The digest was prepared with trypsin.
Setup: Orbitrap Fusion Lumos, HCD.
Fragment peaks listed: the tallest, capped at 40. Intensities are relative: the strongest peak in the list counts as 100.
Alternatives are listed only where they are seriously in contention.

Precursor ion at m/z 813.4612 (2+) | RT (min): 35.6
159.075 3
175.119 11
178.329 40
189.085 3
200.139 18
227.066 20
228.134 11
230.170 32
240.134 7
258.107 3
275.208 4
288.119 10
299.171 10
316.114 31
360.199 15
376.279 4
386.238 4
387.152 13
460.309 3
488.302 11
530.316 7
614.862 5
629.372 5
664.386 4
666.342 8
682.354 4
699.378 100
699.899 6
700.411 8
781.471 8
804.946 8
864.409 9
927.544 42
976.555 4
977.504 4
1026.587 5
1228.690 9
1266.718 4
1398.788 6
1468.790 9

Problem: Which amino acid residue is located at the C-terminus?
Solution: Residue: arginine (R).

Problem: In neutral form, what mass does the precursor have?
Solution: In daltons, 1624.908, from (m/z − 1.00728) × 2.

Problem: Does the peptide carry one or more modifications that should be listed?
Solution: Affirmative: a TMT 6/10/11-plex tag on K6.

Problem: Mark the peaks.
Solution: 175.12: y1; 200.14: a2; 228.13: b2; 230.17: intact tag; 299.17: b3; 360.20: y3; 530.32: int GK[+229.1629]D; 664.39: y10++; 682.35: y6-NH3; 699.38: y6; 699.90: y11++; 804.95: p-NH3++; 927.54: b7; 1228.69: y9; 1266.72: b10; 1398.79: y11

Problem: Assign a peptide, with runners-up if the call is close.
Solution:
1) NIAVGK[+229.1629]DPLEGQR (confidence 0.99)

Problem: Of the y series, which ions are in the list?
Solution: y1, y3, y6, y9, y10 and y11.

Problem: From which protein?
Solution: AH receptor-interacting protein (AIP, O00170), residues 107 to 119.

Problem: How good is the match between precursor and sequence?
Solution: The calculated m/z is 813.4623, so the error is -1.3 ppm.